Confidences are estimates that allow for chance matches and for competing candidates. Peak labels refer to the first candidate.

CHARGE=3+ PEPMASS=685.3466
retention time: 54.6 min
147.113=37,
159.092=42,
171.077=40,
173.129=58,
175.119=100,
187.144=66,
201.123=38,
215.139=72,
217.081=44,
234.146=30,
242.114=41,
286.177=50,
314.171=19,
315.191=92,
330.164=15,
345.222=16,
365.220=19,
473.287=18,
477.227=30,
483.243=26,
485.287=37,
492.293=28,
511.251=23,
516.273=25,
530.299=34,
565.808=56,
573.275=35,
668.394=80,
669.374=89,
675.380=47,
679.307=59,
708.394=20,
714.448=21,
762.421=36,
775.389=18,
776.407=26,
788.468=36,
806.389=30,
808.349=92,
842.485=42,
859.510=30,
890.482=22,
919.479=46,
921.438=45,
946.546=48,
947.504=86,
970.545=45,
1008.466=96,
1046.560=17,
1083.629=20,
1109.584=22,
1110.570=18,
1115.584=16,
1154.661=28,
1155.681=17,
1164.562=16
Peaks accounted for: y(1) +K 147.113 | y(2) +S 234.146 | y(4) +NE 477.227 | y(6) +AM 679.307 | y(7) +E 808.349 | y(8) +I 921.438 | y(9) +S 1008.466 | y(11) +GV 1164.562 | b(8) 762.421 | b(9) +Q 890.482 | b(10) +G 947.504 | b(11) +V 1046.560 | b(12)-H2O 1115.584 | int(IEA) 314.171 | int(SIE) 330.164
Interpretation: KLSASGFAQGVSIEAMNESK 99%
Chemical formula: C87H144N24O31S; Precursor mass error: +1.4 ppm; Matched intensity: 27%; Protein match: INO80 complex subunit C (Ino80c, Q8BHA0); Location: 43-62; Neutral mass: 2053.018 Da

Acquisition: Organism of origin: Mus musculus. The sample: material: nuclear extract; extract: GFP-trap immunoprecipitate. The peptides result from digestion with trypsin. Data were collected with HCD fragmentation on Q Exactive HF-X.